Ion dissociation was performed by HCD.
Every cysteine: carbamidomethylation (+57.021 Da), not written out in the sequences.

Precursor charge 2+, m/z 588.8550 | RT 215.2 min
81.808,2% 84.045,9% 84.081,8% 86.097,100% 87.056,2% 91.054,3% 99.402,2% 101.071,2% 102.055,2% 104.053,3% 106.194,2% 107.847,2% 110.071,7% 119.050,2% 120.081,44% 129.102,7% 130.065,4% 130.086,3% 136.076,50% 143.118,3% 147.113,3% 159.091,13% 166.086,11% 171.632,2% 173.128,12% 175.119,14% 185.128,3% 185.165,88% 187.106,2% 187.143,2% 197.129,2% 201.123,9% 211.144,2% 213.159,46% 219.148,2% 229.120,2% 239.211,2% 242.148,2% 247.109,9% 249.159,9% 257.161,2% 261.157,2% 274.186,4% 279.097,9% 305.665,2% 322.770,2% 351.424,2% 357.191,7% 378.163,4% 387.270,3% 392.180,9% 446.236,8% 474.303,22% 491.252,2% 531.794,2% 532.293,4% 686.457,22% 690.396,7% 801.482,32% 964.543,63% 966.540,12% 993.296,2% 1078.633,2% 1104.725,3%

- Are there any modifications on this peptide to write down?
  No.

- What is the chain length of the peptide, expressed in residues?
  10 residues in total.

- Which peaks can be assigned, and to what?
  175.12: y1+ +R, 274.19: y2+ +V, 387.27: y3+ +I, 474.30: y4+ +S, 686.46: y6+ +VL, 801.48: y7+ +D, 964.54: y8+ +Y, 213.16: b2+ +VL, 491.25: b4+ +YD, 257.16: y2-NH3+, 185.17: a2+, 173.13: int. LS-CO, 201.12: int. LS, 279.10: int. YD, 378.16: int. YDV, 392.18: int. LYD, 86.10: imm. L/I, 136.08: imm. Y

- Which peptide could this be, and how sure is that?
  VLYDVLSIVR
Posterior probability: 99%

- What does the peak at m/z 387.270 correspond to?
  At m/z 387.270: y3+, corresponding to the last 3 residues (IVR), charge 1+.

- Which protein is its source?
  Mediator of RNA polymerase II transcription subunit 17 (MED17, Q9NVC6), residues 111 to 120.

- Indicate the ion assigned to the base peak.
  The peak at m/z 86.097 is the ion imm. L/I, which here means the immonium ion of leucine or isoleucine.

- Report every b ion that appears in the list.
  b2 and b4.